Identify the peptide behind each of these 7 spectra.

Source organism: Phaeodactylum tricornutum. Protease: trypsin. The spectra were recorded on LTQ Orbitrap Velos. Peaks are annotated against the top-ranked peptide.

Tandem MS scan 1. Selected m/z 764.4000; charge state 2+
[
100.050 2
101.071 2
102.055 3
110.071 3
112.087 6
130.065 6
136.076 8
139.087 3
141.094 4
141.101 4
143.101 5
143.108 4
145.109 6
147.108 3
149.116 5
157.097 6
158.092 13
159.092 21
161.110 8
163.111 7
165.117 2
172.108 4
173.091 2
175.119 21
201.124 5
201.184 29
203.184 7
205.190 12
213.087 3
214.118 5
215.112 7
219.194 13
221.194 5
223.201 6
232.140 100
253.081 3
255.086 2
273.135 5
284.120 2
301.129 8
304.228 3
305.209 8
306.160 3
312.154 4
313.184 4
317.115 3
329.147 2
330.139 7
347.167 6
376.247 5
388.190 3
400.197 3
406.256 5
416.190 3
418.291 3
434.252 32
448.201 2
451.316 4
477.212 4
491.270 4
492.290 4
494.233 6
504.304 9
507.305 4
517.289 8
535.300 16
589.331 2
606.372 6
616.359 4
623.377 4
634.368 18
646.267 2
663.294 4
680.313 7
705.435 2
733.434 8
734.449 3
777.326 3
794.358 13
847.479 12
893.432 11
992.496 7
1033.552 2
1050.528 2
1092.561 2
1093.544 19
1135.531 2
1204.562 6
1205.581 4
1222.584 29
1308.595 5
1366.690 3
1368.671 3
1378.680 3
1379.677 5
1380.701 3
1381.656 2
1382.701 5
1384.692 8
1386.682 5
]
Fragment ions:
* 175.119 = y1 +R
* 232.140 = y2 +G
* 347.167 = y3 +D
* 494.233 = y4 +F
* 680.313 = y5 +W
* 794.358 = y6 +N
* 893.432 = y7 +V
* 992.496 = y8 +V
* 1093.544 = y9 +T
* 434.252 = b1 +(+304.21)-E
* 535.300 = b2 +T
* 634.368 = b3 +V
* 733.434 = b4 +V
* 847.479 = b5 +N
* 1033.552 = b6 +W
* 158.092 = y1-NH3
* 215.112 = y2-NH3
* 330.139 = y3-NH3
* 477.212 = y4-NH3
* 663.294 = y5-NH3
* 777.326 = y6-NH3
* 517.289 = b2-H2O
* 616.359 = b3-H2O
* 406.256 = a1
* 507.305 = a2
* 606.372 = a3
* 201.124 = internal TV
* 214.118 = internal VN
* 273.135 = internal NW-CO
* 301.129 = internal NW
* 313.184 = internal VVN
* 400.197 = internal VNW
* 102.055 = imm E
* 112.087 = imm R-NH3
* 159.092 = imm W
* 305.209 = tag ion
Rank 1: (+304.21)-ETVVNWFDGR at M+1 - almost certain

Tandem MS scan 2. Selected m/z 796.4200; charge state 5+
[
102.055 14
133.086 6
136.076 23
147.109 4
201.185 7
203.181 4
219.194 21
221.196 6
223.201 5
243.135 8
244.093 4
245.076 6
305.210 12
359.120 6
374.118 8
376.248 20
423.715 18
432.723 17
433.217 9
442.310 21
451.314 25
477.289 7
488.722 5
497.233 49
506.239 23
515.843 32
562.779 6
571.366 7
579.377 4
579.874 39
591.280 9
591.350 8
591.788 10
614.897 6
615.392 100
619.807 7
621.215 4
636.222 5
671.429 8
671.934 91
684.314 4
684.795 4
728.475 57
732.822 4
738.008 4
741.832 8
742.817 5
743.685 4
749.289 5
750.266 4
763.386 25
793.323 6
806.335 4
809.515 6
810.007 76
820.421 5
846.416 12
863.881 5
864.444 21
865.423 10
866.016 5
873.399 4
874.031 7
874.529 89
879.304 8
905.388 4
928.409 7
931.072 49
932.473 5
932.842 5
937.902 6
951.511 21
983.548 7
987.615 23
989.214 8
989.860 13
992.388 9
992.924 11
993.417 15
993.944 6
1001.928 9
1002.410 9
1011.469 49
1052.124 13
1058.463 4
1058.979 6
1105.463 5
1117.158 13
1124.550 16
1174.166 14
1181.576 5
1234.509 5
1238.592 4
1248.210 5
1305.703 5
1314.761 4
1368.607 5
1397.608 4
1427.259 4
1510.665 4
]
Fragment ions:
* 451.314 = y1 +K(+304.21)
* 442.310 = y2²⁺ +K(+304.21)
* 515.843 = y3²⁺ +F
* 579.874 = y4²⁺ +Q
* 615.392 = y5²⁺ +A
* 671.934 = y6²⁺ +L
* 728.475 = y7²⁺ +L
* 810.007 = y8²⁺ +Y
* 874.529 = y9²⁺ +E
* 931.072 = y10²⁺ +L
* 987.615 = y11²⁺ +L
* 1052.124 = y12²⁺ +E
* 1174.166 = y14²⁺ +DE
* 951.511 = y19³⁺
* 376.248 = b1 +(+304.21)-A
* 477.289 = b2 +T
* 763.386 = b5 +NGD
* 1011.469 = b7 +TM(+15.99)
* 1124.550 = b8 +L
* 1181.576 = b9 +G
* 1238.592 = b10 +G
* 571.366 = y4-NH3²⁺
* 866.016 = y9-NH3²⁺
* 846.416 = b6-H2O
* 243.135 = internal EL
* 244.093 = internal GGE
* 245.076 = internal ED
* 359.120 = internal GGED
* 374.118 = internal DEE
* 102.055 = imm E
* 136.076 = imm Y
* 305.210 = tag ion
Rank 1: (+304.21)-ATNGDTM(+15.99)LGGEDFDEELLEYLLAQFK(+304.21)K(+304.21) at M+2 - almost certain

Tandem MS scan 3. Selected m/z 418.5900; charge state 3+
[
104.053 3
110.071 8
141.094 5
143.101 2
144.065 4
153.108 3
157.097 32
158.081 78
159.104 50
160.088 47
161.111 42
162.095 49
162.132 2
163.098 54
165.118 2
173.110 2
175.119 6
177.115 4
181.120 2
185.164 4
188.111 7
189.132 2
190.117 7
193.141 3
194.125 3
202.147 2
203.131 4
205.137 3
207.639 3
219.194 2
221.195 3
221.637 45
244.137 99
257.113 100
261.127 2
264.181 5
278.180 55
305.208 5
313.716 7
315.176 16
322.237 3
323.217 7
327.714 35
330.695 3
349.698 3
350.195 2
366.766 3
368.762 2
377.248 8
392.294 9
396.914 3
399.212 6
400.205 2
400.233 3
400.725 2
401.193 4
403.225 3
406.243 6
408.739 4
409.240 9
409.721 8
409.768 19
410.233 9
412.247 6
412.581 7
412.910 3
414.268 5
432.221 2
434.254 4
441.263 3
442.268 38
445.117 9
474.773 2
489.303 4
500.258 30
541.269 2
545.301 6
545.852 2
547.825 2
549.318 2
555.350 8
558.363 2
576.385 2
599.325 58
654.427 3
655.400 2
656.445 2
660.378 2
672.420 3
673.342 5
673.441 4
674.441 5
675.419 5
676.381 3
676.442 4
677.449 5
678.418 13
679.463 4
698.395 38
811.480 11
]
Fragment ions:
* 175.119 = y1 +R
* 399.212 = y3 +SH
* 500.258 = y4 +T
* 599.325 = y5 +V
* 698.395 = y6 +V
* 349.698 = y6²⁺
* 811.480 = y7 +L
* 406.243 = y7²⁺
* 442.268 = b1 +(+304.21)-H
* 221.637 = b1²⁺
* 555.350 = b2 +L
* 278.180 = b2²⁺
* 654.427 = b3 +V
* 327.714 = b3²⁺
* 377.248 = b4²⁺ +V
* 412.247 = prec-H2O³⁺
* 412.581 = prec-NH3³⁺
* 110.071 = imm H
Rank 1: (+304.21)-HLVVTSHR at M+1 - highly likely

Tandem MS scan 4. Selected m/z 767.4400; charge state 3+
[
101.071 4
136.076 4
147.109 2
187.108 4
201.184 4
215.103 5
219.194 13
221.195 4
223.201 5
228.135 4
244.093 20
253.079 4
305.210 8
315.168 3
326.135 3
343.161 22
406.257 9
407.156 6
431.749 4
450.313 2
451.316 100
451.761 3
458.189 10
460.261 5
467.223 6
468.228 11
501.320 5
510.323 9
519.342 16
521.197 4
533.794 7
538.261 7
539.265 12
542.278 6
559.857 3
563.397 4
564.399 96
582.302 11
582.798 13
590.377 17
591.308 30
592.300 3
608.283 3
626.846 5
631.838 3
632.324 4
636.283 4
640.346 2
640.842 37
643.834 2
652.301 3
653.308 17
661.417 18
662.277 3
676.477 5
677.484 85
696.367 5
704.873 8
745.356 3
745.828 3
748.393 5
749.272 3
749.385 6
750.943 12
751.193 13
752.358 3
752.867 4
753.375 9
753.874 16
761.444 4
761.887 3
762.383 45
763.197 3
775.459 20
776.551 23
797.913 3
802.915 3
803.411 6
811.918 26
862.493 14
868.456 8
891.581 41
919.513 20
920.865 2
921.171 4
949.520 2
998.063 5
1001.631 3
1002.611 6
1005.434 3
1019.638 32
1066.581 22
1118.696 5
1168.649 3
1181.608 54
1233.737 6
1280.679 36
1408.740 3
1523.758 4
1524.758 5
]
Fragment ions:
* 451.316 = y1 +K(+304.21)
* 564.399 = y2 +L
* 677.484 = y3 +L
* 776.551 = y4 +V
* 891.581 = y5 +D
* 1019.638 = y6 +Q
* 510.323 = y6²⁺
* 1118.696 = y7 +V
* 559.857 = y7²⁺
* 1233.737 = y8 +D
* 406.257 = b1 +(+304.21)-T
* 519.342 = b2 +L
* 590.377 = b3 +A
* 661.417 = b4 +A
* 775.459 = b5 +N
* 862.493 = b6 +S
* 919.513 = b7 +G
* 1066.581 = b8 +F
* 1181.608 = b9 +D
* 1280.679 = b10 +V
* 1408.740 = b11 +Q
* 1523.758 = b12 +D
* 1001.631 = y6-H2O
* 1002.611 = y6-NH3
* 501.320 = y6-H2O²⁺
* 187.108 = internal DV-CO
* 215.103 = internal DV
* 228.135 = internal VQ
* 244.093 = internal QD
* 343.161 = internal DVQ
* 407.156 = internal SGFD
* 458.189 = internal DVQD
* 101.071 = imm Q
* 305.210 = tag ion
* 1524.758 = b12 13C
Rank 1: (+304.21)-TLAANSGFDVQDVLLK(+304.21) at M+1 - almost certain

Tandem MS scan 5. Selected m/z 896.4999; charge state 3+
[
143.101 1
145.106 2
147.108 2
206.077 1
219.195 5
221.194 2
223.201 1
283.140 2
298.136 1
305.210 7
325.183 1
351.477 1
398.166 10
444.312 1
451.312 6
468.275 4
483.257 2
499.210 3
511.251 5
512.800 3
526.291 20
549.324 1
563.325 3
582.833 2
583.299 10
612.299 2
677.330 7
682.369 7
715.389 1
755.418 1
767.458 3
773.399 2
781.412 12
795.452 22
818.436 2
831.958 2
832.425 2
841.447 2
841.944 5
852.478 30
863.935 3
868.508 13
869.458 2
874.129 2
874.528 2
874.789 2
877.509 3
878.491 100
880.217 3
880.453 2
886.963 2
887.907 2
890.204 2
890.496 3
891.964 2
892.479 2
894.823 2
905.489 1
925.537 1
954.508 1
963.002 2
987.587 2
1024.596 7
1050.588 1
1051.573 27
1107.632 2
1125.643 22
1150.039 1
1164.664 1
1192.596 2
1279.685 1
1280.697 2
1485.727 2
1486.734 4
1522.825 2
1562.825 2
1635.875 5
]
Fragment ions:
* 1051.573 = y6
* 526.291 = y6²⁺
* 1164.664 = y7 +I
* 582.833 = y7²⁺
* 1279.685 = y8 +D
* 781.412 = y11²⁺ +PGQ
* 468.275 = b1 +(+304.21)-Y
* 767.458 = b4 +SLV
* 868.508 = b5 +T
* 1024.596 = b7 +GV
* 1125.643 = b8 +T
* 1635.875 = b13
* 1107.632 = b8-H2O
* 283.140 = internal PGQ
* 398.166 = internal PGQD
* 511.251 = internal PGQDI
* 305.210 = tag ion
* 1280.697 = y8 13C
Rank 1: (+304.21)-YSLVTGVTPGQDIPLNM(+15.99)EK(+304.21) at M+1 - almost certain

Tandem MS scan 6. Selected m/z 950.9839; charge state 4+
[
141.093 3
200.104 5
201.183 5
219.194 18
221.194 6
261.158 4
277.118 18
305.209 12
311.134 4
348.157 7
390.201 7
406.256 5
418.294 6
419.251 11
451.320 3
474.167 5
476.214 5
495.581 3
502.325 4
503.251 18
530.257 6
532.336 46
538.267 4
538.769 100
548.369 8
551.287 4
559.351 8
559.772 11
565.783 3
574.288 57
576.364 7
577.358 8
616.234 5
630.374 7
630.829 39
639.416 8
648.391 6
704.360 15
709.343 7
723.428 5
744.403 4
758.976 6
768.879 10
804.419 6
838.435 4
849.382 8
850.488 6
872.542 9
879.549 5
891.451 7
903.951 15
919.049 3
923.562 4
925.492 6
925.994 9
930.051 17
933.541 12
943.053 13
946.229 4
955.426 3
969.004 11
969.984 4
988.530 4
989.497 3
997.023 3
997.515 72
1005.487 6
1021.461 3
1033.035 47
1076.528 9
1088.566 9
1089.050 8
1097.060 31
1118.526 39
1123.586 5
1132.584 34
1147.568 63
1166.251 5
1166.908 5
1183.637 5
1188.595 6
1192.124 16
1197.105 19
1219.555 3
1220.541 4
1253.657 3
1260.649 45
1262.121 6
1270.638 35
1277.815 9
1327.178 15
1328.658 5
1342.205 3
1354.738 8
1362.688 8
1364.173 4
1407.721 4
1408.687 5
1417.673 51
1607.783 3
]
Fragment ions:
* 849.382 = y7
* 1021.461 = y9 +AT
* 1118.526 = y10 +P
* 559.772 = y10²⁺
* 1219.555 = y11 +T
* 1417.673 = y13 +PT
* 709.343 = y13²⁺
* 925.492 = y14²⁺ +K(+304.21)
* 969.004 = y15²⁺ +S
* 997.515 = y16²⁺ +G
* 1033.035 = y17²⁺ +A
* 1097.060 = y18²⁺ +Q
* 1132.584 = y19²⁺ +A
* 1197.105 = y20²⁺ +E
* 1270.638 = y21²⁺ +F
* 1327.178 = y22²⁺ +I
* 1362.688 = y23²⁺ +A
* 419.251 = b1 +(+304.21)-N
* 532.336 = b2 +L
* 891.451 = b5 +PDM(+15.99)
* 1005.487 = b6 +N
* 1076.528 = b7 +A
* 1147.568 = b8 +A
* 1260.649 = b9 +I
* 1407.721 = b10 +F
* 1607.783 = b12 +EA
* 1192.124 = b17²⁺
* 1088.566 = y18-NH3²⁺
* 1123.586 = y19-H2O²⁺
* 1188.595 = y20-NH3²⁺
* 1262.121 = y21-NH3²⁺
* 946.229 = prec-H2O⁴⁺
* 200.104 = internal AQ
* 261.158 = internal IF
* 277.118 = internal FE
* 348.157 = internal FEA
* 390.201 = internal IFE
* 474.167 = internal PDM(+15.99)N
* 476.214 = internal FEAQ
* 559.351 = internal GSK(+304.21)-H2O
* 577.358 = internal GSK(+304.21)
* 616.234 = internal PDM(+15.99)NAA
* 305.209 = tag ion
* 925.994 = y14²⁺ 13C
Rank 1: (+304.21)-NLPDM(+15.99)NAAIFEAQAGSK(+304.21)PTTPATGYSGYFR at M+1 - highly likely

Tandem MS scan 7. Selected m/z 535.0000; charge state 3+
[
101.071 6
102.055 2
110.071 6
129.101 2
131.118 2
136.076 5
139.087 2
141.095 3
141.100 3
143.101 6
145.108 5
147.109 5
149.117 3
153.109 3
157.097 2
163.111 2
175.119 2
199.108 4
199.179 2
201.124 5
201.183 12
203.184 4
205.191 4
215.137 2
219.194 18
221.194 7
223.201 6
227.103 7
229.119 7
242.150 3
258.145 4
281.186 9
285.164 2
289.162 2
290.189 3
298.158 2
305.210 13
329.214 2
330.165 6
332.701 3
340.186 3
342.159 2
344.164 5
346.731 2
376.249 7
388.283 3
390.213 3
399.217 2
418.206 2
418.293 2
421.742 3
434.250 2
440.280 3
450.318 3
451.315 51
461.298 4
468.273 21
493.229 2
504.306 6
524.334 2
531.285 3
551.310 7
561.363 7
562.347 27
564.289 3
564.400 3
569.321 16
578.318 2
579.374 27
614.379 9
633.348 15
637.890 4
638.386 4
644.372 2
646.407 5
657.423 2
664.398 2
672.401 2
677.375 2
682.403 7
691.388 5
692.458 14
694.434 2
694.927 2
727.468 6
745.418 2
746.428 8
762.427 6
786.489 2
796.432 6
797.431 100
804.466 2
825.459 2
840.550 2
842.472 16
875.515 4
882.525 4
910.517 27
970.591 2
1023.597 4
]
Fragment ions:
* 451.315 = y1 +K(+304.21)
* 579.374 = y2 +Q
* 290.189 = y2²⁺
* 692.458 = y3 +L
* 346.731 = y3²⁺
* 468.273 = b1 +(+304.21)-Y
* 569.321 = b2 +T
* 682.403 = b3 +L
* 797.431 = b4 +D
* 910.517 = b5 +I
* 1023.597 = b6 +L
* 561.363 = y2-H2O
* 562.347 = y2-NH3
* 551.310 = b2-H2O
* 664.398 = b3-H2O
* 440.280 = a1
* 882.525 = a5
* 201.124 = internal LD-CO
* 215.137 = internal TL
* 229.119 = internal LD
* 242.150 = internal LQ
* 330.165 = internal TLD
* 101.071 = imm Q
* 136.076 = imm Y
* 305.210 = tag ion
Rank 1: (+304.21)-YTLDILQK(+304.21) at M+1 - almost certain